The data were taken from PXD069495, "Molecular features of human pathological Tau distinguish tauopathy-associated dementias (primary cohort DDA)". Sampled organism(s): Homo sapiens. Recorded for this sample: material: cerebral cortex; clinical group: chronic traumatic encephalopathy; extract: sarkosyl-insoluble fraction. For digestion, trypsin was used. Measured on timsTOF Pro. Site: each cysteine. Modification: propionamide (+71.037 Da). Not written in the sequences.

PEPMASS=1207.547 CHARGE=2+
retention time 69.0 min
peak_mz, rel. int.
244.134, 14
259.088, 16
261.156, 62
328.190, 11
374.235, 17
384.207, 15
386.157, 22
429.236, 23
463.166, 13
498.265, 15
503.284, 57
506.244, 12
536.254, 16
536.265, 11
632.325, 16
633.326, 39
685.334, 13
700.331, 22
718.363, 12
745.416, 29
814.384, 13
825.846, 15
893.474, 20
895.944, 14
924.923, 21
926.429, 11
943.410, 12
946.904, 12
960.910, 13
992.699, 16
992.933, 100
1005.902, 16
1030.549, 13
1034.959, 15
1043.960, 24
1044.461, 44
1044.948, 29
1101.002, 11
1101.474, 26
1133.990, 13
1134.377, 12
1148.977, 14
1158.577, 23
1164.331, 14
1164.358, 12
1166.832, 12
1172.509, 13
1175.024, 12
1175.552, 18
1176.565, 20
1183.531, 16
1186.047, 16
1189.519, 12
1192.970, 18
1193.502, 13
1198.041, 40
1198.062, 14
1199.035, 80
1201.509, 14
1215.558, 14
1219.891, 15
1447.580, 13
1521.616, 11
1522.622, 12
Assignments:
- y2 +NK, 261.156
- y3 +I, 374.235
- y4 +E, 503.284
- y5 +E, 632.325
- y6 +L, 745.416
- y16^2, 992.933
- b3 +IVD, 328.190
- b4 +T, 429.236
- b6 +PC, 700.331
- b7 +N, 814.384
- b8 +E, 943.410
- b13, 1521.616
- y17-NH3^2, 1034.959
- p-H2O^2, 1198.041
- y5 iso1, 633.326
- b13 iso1, 1522.622
Possible sequences:
#1 IVDTPCNEM[+15.9949]NTDTFLEEINK picked at isotope +1	0.60
#2 IVDTPCNEM[+15.9949]N[+0.9840]TDTFLEEINK	0.15
Measured neutral mass: 2413.079 Da (M+1 peak)